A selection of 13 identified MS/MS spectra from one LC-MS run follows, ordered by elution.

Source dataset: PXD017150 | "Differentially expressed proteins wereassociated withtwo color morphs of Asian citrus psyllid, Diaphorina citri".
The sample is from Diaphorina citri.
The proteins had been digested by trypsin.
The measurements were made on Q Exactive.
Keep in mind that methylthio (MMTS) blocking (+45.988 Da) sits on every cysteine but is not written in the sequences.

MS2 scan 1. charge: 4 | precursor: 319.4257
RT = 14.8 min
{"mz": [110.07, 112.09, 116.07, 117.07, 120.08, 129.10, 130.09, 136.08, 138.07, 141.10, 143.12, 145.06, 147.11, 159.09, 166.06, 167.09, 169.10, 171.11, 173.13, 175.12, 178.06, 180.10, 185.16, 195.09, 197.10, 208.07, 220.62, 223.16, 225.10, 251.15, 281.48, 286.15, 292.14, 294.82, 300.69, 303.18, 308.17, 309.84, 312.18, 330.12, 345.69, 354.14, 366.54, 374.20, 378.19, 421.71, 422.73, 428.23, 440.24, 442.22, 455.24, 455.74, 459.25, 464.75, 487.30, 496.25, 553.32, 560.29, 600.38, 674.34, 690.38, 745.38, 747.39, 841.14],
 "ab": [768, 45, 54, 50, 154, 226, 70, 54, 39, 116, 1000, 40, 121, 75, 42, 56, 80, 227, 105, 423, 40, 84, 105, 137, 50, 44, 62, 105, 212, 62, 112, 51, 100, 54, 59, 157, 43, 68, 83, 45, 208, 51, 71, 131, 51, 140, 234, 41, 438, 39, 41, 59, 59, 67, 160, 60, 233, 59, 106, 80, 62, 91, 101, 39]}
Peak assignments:
y1 +R: 175.12
y2 +Q: 303.18
y3 +H: 440.24
y3(2+): 220.62
y4 +I: 553.32
y5 +H: 690.38
y5(2+): 345.69
y6 +G: 747.39
y6(2+): 374.20
y7(2+) +P: 422.73
y8(2+) +M(ox): 496.25
b2 +IG: 171.11
y2-NH3: 286.15
a2: 143.12
int GH-CO: 167.09
int GH: 195.09
int HI-CO: 223.16
int HI: 251.15
int PGH: 292.14
int GHI: 308.17
H immonium: 110.07
R-NH3 immonium: 112.09
Proposed sequence: IGIM(ox)PGHIHQR
Conf.: very strong, 99%
Explained intensity: 58%; Bonds covered: 9 of 10

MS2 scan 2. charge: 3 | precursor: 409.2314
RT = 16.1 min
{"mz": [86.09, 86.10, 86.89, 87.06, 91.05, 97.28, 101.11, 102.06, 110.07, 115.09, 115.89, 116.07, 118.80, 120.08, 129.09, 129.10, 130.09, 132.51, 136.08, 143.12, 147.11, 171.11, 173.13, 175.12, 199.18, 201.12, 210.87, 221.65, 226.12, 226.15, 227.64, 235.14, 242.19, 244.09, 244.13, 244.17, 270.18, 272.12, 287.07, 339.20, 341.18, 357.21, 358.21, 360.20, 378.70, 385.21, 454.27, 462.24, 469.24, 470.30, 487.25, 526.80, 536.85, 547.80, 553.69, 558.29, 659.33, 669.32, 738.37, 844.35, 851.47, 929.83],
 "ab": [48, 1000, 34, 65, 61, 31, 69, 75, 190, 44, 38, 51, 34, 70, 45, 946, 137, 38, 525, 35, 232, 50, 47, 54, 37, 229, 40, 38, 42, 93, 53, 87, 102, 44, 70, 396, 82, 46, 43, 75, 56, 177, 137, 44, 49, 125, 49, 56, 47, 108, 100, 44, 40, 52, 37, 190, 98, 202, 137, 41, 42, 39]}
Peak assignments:
y1 +K: 147.11
y2 +P: 244.17
y3 +N: 358.21
y4 +E: 487.25
y4(2+): 244.13
y5 +A: 558.29
y6 +T: 659.33
y7(2+) +P: 378.70
b2 +LK: 242.19
b3 +D: 357.21
b4 +I: 470.30
y1-H2O: 129.10
y1-NH3: 130.09
y2-H2O: 226.15
y3-NH3: 341.18
y4-H2O: 469.24
y7-H2O: 738.37
y10-H2O(2+): 547.80
b3-H2O: 339.20
int EN: 244.09
int KDIP: 454.27
L/I immonium: 86.10
N immonium: 87.06
K immonium: 101.11
E immonium: 102.06
Proposed sequence: LKDIPTAENPK
Conf.: very strong, 99%
Explained intensity: 62%; Bonds covered: 9 of 10

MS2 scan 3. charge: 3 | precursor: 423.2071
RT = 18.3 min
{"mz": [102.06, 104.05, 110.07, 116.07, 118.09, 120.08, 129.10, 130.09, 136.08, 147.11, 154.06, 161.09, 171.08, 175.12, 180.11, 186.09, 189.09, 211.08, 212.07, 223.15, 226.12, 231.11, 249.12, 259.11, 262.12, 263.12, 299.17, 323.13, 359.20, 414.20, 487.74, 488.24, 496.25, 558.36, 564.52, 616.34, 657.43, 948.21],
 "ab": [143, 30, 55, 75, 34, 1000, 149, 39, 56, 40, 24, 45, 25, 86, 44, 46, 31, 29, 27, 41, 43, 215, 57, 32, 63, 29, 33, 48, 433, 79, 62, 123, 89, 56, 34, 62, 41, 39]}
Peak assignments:
y1 +R: 175.12
y3 +PS: 359.20
y3(2+): 180.11
y4 +E: 488.24
y5 +K: 616.34
y8(2+) +FNN: 496.25
y7-NH3(2+): 414.20
y8-NH3(2+): 487.74
b2-H2O: 259.11
a1: 102.06
a2: 249.12
int FN: 262.12
F immonium: 120.08
Proposed sequence: EFFNNKEPSR
Conf.: very strong, 99%
Explained intensity: 64%; Bonds covered: 5 of 9

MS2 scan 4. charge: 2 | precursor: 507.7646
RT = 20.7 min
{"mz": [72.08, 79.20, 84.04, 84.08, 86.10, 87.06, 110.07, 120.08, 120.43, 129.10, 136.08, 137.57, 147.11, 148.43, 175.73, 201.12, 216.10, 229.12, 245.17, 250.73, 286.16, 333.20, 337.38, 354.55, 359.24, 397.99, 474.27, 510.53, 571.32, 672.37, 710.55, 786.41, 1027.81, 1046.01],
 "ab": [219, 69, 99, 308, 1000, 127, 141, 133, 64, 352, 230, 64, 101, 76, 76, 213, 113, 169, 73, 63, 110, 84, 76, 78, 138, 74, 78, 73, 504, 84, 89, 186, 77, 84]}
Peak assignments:
y3 +LAR: 359.24
y4 +D: 474.27
y5 +P: 571.32
y5(2+): 286.16
y6 +T: 672.37
y7 +N: 786.41
b2 +LD: 229.12
a2: 201.12
int NT: 216.10
L/I immonium: 86.10
N immonium: 87.06
Proposed sequence: LDNTPDLAR
Conf.: very strong, 99%
Explained intensity: 50%; Bonds covered: 5 of 8

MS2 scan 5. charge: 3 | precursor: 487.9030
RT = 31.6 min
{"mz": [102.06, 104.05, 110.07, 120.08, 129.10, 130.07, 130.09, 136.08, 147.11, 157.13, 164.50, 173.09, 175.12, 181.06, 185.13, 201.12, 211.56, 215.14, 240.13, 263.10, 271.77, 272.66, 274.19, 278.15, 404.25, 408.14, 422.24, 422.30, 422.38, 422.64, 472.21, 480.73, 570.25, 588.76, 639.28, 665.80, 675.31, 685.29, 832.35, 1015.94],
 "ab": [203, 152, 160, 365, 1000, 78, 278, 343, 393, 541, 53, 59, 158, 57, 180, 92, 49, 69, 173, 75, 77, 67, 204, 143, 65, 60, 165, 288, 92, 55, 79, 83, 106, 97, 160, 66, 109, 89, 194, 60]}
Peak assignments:
y1 +K: 147.11
y2 +M: 278.15
y4 +EY: 570.25
y5 +D: 685.29
y6 +F: 832.35
y7(2+) +K: 480.73
y9(2+) +SE: 588.76
y10(2+) +T: 639.28
b2 +LA: 185.13
y1-H2O: 129.10
y1-NH3: 130.09
y7-NH3(2+): 472.21
y11-H2O(2+): 665.80
a2: 157.13
int AT: 173.09
int FD: 263.10
int DEY: 408.14
E immonium: 102.06
M immonium: 104.05
F immonium: 120.08
Y immonium: 136.08
Proposed sequence: LATSEKFDEYMK
Conf.: very strong, 99%
Explained intensity: 69%; Bonds covered: 8 of 11

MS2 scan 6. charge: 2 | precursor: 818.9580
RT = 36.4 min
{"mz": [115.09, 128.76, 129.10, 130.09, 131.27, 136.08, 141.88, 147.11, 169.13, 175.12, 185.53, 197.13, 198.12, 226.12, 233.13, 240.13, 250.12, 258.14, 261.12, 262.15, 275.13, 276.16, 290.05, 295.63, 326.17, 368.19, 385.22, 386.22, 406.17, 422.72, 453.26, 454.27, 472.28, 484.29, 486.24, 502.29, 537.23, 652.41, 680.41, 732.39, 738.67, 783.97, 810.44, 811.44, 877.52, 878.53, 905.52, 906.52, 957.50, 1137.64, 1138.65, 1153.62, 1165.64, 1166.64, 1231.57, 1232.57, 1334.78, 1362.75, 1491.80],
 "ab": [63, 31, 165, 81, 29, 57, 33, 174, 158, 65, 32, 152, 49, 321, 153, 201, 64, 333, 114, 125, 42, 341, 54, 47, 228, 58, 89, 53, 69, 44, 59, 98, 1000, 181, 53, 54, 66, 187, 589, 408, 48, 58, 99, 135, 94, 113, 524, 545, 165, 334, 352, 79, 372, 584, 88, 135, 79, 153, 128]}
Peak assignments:
y1 +K: 147.11
y2 +E: 276.16
y4 +PV: 472.28
y6 +PY: 732.39
y8 +PQ: 957.50
y10 +PV: 1153.62
b4: 484.29
b6 +PV: 680.41
b8 +PQ: 905.52
b8(2+): 453.26
b10 +PY: 1165.64
y1-H2O: 129.10
y1-NH3: 130.09
y2-H2O: 258.14
y4-H2O: 454.27
a6: 652.41
a8: 877.52
a10: 1137.64
parent-NH3(2+): 810.44
int PV-CO: 169.13
int PV: 197.13
int PQ-CO: 198.12
int PQ: 226.12
int PY-CO: 233.13
int PY: 261.12
int PVE: 326.17
int PQPY: 486.24
Y immonium: 136.08
b8 iso1: 906.52
a10 iso1: 1138.65
Proposed sequence: IVDRPVPQPYPVEK
Conf.: strong, 90%
Explained intensity: 73%; Bonds covered: 6 of 13

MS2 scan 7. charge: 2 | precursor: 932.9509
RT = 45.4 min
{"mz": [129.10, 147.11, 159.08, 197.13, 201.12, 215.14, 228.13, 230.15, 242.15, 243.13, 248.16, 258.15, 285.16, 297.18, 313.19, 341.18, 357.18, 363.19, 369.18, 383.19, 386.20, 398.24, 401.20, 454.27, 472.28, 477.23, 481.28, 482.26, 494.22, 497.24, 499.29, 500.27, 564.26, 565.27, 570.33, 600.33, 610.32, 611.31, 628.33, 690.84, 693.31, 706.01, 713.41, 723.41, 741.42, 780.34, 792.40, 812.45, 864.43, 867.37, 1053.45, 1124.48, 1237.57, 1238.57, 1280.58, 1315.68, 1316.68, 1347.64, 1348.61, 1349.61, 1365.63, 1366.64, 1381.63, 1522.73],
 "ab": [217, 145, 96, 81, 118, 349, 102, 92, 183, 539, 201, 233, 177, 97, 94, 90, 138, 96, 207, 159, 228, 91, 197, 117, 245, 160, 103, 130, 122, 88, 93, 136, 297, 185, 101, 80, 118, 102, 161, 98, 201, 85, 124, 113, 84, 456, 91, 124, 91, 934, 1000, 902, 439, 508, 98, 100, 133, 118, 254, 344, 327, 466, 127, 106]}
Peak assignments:
y1 +K: 147.11
y2 +T: 248.16
y3 +D: 363.19
y4 +N: 477.23
y5 +S: 564.26
y6 +E: 693.31
y7 +S: 780.34
y8 +S: 867.37
y9 +W: 1053.45
y10 +A: 1124.48
y11 +L: 1237.57
y12 +Q: 1365.63
b2 +LE: 243.13
b4 +TG: 401.20
b5 +V: 500.27
b6 +Q: 628.33
b7 +L: 741.42
b8 +A: 812.45
y1-H2O: 129.10
y2-H2O: 230.15
y12-NH3: 1348.61
b4-H2O: 383.19
b5-H2O: 482.26
b6-H2O: 610.32
a2: 215.14
a5: 472.28
a6: 600.33
int TG: 159.08
int VQ: 228.13
int QL: 242.15
int TGV: 258.15
int GVQ: 285.16
int QLA: 313.19
int TGVQ: 386.20
int GVQL: 398.24
y11 iso1: 1238.57
y12-NH3 iso1: 1349.61
y12 iso1: 1366.64
Proposed sequence: LETGVQLAWSSESNDTK
Conf.: very strong, 99%
Explained intensity: 78%; Bonds covered: 14 of 16

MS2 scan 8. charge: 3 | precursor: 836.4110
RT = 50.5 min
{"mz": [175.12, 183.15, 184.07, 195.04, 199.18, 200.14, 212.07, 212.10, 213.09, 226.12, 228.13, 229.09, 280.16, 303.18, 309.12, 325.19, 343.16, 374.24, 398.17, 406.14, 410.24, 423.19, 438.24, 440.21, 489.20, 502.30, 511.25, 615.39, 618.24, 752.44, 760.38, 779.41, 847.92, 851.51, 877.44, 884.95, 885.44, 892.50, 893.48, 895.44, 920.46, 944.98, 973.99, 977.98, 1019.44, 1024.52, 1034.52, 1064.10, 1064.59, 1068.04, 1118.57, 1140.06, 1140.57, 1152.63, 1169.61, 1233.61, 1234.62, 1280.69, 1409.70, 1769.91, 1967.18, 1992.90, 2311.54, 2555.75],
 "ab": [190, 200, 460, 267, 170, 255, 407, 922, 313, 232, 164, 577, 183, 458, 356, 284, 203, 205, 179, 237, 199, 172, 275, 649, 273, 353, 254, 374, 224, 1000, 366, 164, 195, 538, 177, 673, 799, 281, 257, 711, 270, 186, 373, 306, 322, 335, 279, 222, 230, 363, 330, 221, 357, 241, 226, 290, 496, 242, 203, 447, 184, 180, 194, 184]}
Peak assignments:
y3 +NLK: 374.24
y4 +Q: 502.30
y5 +I: 615.39
y6 +H: 752.44
y7 +V: 851.51
y11: 1280.69
y15(2+): 884.95
y16(2+) +A: 920.46
y17(2+) +D: 977.98
y18(2+) +L: 1034.52
y20(2+) +PN: 1140.06
y20(3+): 760.38
b2 +NN: 229.09
b2-NH3: 212.07
b3-NH3: 309.12
int PNL: 325.19
int NLD: 343.16
int PNLD: 440.21
int PDFE: 489.20
int PNLDA: 511.25
int PDFEE: 618.24
y20(2+) iso1: 1140.57
Proposed sequence: NNPNLDAPDFEENSVVHIQNLK
Conf.: very strong, 99%
Explained intensity: 40%; Bonds covered: 11 of 21

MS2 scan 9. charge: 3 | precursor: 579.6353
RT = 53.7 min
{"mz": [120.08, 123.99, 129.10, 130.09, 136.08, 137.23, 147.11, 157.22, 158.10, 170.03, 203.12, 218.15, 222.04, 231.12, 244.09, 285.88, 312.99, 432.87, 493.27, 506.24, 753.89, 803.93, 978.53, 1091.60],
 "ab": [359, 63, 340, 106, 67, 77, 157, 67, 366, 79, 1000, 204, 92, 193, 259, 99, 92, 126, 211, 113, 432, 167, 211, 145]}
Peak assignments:
y1 +K: 147.11
y2 +A: 218.15
y5 +AGF: 493.27
y9: 978.53
y14(2+): 753.89
b2 +MV: 231.12
y1-H2O: 129.10
y1-NH3: 130.09
a2: 203.12
int DQ: 244.09
F immonium: 120.08
Proposed sequence: MVDQATLDKLEAGFAK
Conf.: strong, 90%
Explained intensity: 69%; Bonds covered: 5 of 15

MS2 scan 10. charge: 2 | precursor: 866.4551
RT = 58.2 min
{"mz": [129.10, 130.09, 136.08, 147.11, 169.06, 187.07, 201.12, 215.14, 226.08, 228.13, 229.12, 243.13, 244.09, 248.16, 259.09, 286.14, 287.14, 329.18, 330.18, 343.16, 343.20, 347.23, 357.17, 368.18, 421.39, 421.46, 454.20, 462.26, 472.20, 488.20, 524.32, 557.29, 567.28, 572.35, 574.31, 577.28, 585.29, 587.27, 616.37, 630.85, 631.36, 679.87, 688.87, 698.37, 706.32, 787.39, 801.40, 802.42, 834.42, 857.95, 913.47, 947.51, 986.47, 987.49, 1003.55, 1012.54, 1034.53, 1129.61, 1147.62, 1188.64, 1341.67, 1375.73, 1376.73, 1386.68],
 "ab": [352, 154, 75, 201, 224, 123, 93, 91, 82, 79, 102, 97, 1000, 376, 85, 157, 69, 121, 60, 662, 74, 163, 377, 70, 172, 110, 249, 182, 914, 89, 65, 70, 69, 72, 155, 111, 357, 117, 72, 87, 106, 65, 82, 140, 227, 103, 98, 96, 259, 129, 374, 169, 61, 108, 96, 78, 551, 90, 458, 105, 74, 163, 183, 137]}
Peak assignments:
y1 +K: 147.11
y2 +T: 248.16
y3 +V: 347.23
y4 +D: 462.26
y5 +D: 577.28
y6 +E: 706.32
y7 +K: 834.42
y8 +L: 947.51
y9 +S: 1034.53
y10 +L: 1147.62
y10(2+): 574.31
y11(2+) +I: 630.85
y12 +D: 1375.73
b2 +(ac)-SG: 187.07
b3 +G: 244.09
b4 +L: 357.17
b5 +D: 472.20
b6 +I: 585.29
b7 +L: 698.37
y1-H2O: 129.10
y1-NH3: 130.09
y10-H2O: 1129.61
b2-H2O: 169.06
b3-H2O: 226.08
b5-H2O: 454.20
b6-H2O: 567.28
a4: 329.18
a6: 557.29
parent-NH3(2+): 857.95
int LS: 201.12
int GGL: 228.13
int LD: 229.12
int GLD: 286.14
int GGLD: 343.16
int KEDD: 488.20
y11(2+) iso1: 631.36
y12 iso1: 1376.73
Proposed sequence: (ac)-SGGLDILSLKEDDVTK
Conf.: very strong, 99%
Explained intensity: 77%; Bonds covered: 14 of 15

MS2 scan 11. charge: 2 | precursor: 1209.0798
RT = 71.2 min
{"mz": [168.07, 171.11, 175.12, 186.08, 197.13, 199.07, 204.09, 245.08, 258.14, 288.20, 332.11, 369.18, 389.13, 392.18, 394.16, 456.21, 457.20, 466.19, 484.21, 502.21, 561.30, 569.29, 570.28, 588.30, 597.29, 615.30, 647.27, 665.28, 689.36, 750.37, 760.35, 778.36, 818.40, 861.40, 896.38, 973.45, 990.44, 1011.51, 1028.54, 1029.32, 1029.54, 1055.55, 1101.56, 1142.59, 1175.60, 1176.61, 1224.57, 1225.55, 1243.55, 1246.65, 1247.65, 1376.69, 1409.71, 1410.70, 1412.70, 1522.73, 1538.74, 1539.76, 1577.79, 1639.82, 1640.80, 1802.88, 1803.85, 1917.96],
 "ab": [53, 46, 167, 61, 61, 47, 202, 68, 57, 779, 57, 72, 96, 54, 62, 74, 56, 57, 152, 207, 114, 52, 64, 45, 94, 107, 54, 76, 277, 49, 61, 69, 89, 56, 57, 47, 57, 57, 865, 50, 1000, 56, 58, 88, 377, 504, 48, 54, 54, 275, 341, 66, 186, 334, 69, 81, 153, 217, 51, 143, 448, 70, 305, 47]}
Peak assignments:
y1 +R: 175.12
y2 +L: 288.20
y5 +GTD: 561.30
y7 +GA: 689.36
y8 +E: 818.40
y10 +PL: 1028.54
y11 +F: 1175.60
y11(2+): 588.30
y12 +A: 1246.65
y13 +Y: 1409.71
y14 +E: 1538.74
y15 +T: 1639.82
y16 +Y: 1802.88
b2 +LG: 171.11
b3 +S: 258.14
b5 +ED: 502.21
b6 +L: 615.30
b7 +Y: 778.36
y10-NH3: 1011.51
b4-H2O: 369.18
b5-H2O: 484.21
b6-H2O: 597.29
b7-H2O: 760.35
b8-H2O: 861.40
b9-H2O: 990.44
int ED: 245.08
int SED: 332.11
int GSED: 389.13
int DLY: 392.18
int YTE: 394.16
y10 iso1: 1029.54
y11 iso1: 1176.61
y12 iso1: 1247.65
y14 iso1: 1539.76
Proposed sequence: LGSEDLYTEYAFPLEGAGTDLR
Conf.: very strong, 99%
Explained intensity: 71%; Bonds covered: 15 of 21

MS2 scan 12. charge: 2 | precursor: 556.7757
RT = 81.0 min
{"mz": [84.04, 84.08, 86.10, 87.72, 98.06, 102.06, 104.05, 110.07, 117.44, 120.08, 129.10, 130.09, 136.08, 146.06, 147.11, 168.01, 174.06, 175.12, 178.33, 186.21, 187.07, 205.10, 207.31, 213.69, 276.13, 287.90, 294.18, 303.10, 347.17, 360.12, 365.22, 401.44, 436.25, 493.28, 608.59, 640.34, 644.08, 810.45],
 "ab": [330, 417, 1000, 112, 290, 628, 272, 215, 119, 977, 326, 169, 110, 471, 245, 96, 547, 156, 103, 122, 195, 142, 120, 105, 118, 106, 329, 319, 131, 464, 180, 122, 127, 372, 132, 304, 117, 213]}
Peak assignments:
y1 +K: 147.11
y2 +F: 294.18
y3 +A: 365.22
y4 +A: 436.25
y5 +G: 493.28
y6 +F: 640.34
y8 +GL: 810.45
b1 +(ac)-M: 174.06
b2 +E: 303.10
b3 +G: 360.12
y1-H2O: 129.10
y1-NH3: 130.09
a1: 146.06
int EG: 187.07
int FG: 205.10
int FGA: 276.13
int FGAA: 347.17
E-H2O immonium: 84.04
K-NH3 immonium: 84.08
L/I immonium: 86.10
E immonium: 102.06
M immonium: 104.05
F immonium: 120.08
Proposed sequence: (ac)-MEGLFGAAFK
Conf.: very strong, 99%
Explained intensity: 80%; Bonds covered: 9 of 9

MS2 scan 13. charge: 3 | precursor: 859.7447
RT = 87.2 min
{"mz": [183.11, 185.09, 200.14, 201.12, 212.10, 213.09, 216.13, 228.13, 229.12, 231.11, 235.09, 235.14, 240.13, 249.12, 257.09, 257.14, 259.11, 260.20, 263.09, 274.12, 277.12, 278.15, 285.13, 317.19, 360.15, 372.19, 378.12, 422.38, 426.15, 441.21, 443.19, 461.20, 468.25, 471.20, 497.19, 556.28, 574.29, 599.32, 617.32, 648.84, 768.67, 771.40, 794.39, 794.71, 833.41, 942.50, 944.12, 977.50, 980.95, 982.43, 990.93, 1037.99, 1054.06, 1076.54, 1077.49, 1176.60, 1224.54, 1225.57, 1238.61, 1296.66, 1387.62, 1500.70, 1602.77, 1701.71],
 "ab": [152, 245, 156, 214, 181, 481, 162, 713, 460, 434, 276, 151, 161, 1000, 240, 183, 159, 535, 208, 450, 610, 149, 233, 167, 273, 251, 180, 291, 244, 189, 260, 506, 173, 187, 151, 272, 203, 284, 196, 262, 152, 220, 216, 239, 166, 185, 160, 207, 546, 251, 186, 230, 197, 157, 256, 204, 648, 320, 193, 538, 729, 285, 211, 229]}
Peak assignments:
y2 +IK: 260.20
y7: 833.41
y9 +ED: 1077.49
y11 +YF: 1387.62
y12 +I: 1500.70
y16(2+): 980.95
b2 +EF: 277.12
b5 +LNL: 617.32
b2-H2O: 259.11
b3-H2O: 372.19
b5-H2O: 599.32
a2: 249.12
int PDF: 360.15
int PDFT: 461.20
int PDFTI: 574.29
Proposed sequence: EFLNLPDFTIYFEDHSFSDIK
Conf.: strong, 90%
Explained intensity: 33%; Bonds covered: 7 of 20